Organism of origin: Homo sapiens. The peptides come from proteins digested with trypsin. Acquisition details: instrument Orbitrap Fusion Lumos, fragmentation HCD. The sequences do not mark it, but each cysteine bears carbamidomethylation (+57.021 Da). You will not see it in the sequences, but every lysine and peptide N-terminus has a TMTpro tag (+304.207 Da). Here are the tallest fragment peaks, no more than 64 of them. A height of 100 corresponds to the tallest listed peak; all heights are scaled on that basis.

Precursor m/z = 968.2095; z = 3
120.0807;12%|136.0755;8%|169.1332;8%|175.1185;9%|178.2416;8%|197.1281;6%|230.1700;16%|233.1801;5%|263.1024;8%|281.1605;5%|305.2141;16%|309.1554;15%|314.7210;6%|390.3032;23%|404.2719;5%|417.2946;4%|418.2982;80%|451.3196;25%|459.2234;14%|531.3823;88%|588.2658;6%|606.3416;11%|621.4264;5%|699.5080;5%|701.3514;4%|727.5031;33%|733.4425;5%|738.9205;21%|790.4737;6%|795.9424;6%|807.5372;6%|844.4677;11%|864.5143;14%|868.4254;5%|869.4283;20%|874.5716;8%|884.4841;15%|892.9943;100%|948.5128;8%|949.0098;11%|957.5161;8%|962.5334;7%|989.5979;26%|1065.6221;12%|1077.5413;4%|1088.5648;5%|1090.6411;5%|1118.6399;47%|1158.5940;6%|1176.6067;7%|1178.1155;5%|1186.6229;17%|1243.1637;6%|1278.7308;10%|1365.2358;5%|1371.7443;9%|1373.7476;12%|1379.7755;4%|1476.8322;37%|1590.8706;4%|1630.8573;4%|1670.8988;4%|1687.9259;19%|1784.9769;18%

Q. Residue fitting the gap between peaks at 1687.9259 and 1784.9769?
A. Observed difference: 97.0510. Matching residue: proline (P). Residue mass: 97.0528.

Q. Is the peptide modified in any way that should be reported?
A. The answer is no.

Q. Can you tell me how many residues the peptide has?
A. The peptide is 20 residues long.

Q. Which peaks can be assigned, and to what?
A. Imm-F 120.08; int(PV-CO) 169.13; y_1 175.12; int(PV) 197.13; int(FD) 263.10; whole tag 305.21; int(PPN) 309.16; a_1 390.30; y_4^2+ 404.27; b_1 418.30; int(PVFD) 459.22; b_2 531.38; int(PVFDE) 588.27; a_4 699.51; b_4 727.50; y_10^2+ 738.92; y_11^2+ 795.94; y_4 807.54; y_12^2+ 844.47; b_5 874.57; y_13-NH3^2+ 884.48; y_13^2+ 892.99; y_14-H2O^2+ 948.51; y_14-NH3^2+ 949.01; y_14^2+ 957.52; precursor-NH3^3+ 962.53; b_6 989.60; y_6 1065.62; y_16^2+ 1088.56; a_7 1090.64; b_7 1118.64; y_18-NH3^2+ 1178.12; y_18^2+ 1186.62; y_19^2+ 1243.16; y_8 1278.73; y_9 1379.78; y_10 1476.83; y_11 1590.87; y_12-NH3 1670.90; y_12 1687.93; y_13 1784.98

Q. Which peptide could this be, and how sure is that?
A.
1) ILPVFDEPPNPTNVEESLKR (99%)
Likely also present: TAEPAESSVPPVTSIGIDNLGLK, 3+, precursor 968.55. Ions: y_1 451.32; b_3 606.34; y_3 621.43; b_8 1077.54; b_9 1176.61